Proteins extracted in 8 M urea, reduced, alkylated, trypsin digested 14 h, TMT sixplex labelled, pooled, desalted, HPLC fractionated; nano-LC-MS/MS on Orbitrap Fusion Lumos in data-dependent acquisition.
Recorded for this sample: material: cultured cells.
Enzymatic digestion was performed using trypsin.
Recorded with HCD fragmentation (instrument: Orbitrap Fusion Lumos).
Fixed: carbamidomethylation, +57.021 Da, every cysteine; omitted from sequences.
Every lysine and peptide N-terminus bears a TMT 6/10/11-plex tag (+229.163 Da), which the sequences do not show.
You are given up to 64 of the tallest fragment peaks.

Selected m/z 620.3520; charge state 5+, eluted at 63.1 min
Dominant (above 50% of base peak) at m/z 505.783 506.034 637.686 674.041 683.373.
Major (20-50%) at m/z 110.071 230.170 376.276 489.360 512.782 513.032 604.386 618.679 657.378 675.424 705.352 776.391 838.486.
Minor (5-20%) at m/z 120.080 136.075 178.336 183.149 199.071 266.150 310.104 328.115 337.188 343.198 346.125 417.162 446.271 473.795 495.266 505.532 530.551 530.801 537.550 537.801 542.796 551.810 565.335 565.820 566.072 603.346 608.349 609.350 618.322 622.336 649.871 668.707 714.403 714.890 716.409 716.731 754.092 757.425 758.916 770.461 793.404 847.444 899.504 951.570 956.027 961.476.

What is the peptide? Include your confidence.
MLKDKFNECGHVLYADIK [0.99]

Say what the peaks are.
[(376.276, "y1"), (489.360, "y2"), (604.386, "y3"), (675.424, "y4"), (838.486, "y5"), (951.570, "y6"), (473.795, "b4++"), (565.335, "b8+++"), (618.679, "b9+++"), (956.027, "b10++"), (637.686, "b10+++"), (683.373, "b11+++"), (754.092, "b13+++"), (110.071, "imm H"), (120.080, "imm F"), (136.075, "imm Y"), (230.170, "whole tag")]

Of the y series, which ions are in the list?
y1, y2, y3, y4, y5 and y6.